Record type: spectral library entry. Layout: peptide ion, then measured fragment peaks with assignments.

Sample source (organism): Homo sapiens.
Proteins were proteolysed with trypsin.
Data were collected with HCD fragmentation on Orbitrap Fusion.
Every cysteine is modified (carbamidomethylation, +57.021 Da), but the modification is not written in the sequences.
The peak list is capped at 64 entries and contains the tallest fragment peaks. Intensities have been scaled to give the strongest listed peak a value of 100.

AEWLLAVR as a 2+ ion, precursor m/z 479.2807
120.08(9);
129.10(5);
130.06(4);
130.09(2);
132.08(2);
136.08(5);
147.11(4);
155.08(7);
159.09(57) immonium W;
170.06(4);
173.08(2);
173.09(37) a2;
173.13(2);
173.41(26);
175.12(15) y1;
187.09(4);
187.14(2);
199.18(6) internal-LL-CO;
201.09(28) b2;
201.12(12);
227.18(4) internal-LL;
229.12(5);
255.15(4);
257.16(3) y2-NH3;
272.18(17) internal-WL-CO;
274.19(6) y2;
288.13(2);
298.12(2);
300.15(2);
300.17(7) internal-WL;
345.22(28) y3;
359.24(3);
370.70(2);
370.73(23) y6-NH3²⁺;
379.24(6) y6²⁺;
383.67(2);
385.25(5);
387.17(15) b3;
411.20(2);
458.28(2);
458.31(76) y4;
460.95(2);
462.93(2);
470.27(2) precursor-H2O²⁺;
475.21(1);
480.94(2);
487.30(3);
500.25(4) b4;
500.29(2);
501.29(2);
531.28(2);
569.30(2);
571.39(71) y5;
607.78(2);
614.37(3);
615.37(4);
626.40(2);
727.45(4);
728.45(10);
740.45(3) y6-NH3;
755.40(2);
757.47(100) y6;
868.50(2) y7-H2O;
869.50(3)
Estimated confidence: 0.99

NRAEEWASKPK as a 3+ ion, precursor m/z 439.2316
110.07(33);
120.08(7);
125.11(10);
129.10(56) y1-H2O;
130.06(16);
130.09(12) y1-NH3;
147.11(19) y1;
159.09(45) immonium W;
173.13(18);
173.41(38);
173.42(100);
175.12(23);
216.13(9);
226.15(8) y2-H2O;
227.11(13) b4-H2O²⁺;
230.64(27);
235.08(11);
239.11(8);
244.14(15);
244.16(47) y2;
252.11(17);
288.20(47);
307.68(23);
339.68(17);
379.68(9);
380.19(32);
381.15(8);
383.51(9);
401.52(21);
403.23(25);
406.85(35);
412.53(22);
414.22(7) y7-H2O²⁺;
418.20(66);
423.69(13);
428.18(25);
431.20(8);
433.56(7) precursor-NH3³⁺;
433.86(19);
456.26(14);
459.29(27) y4;
466.18(8);
471.23(19) b4;
488.26(17);
492.24(7);
501.25(18);
505.29(13);
510.19(9);
515.20(9);
524.24(8);
528.29(7);
530.33(51) y5;
533.25(16);
539.82(9);
558.28(8);
572.28(15) a5;
600.27(71) b5;
616.32(7);
639.23(17);
668.30(9);
698.35(11);
716.41(12) y6;
730.36(7);
786.35(11) b6
Estimated confidence: 0.99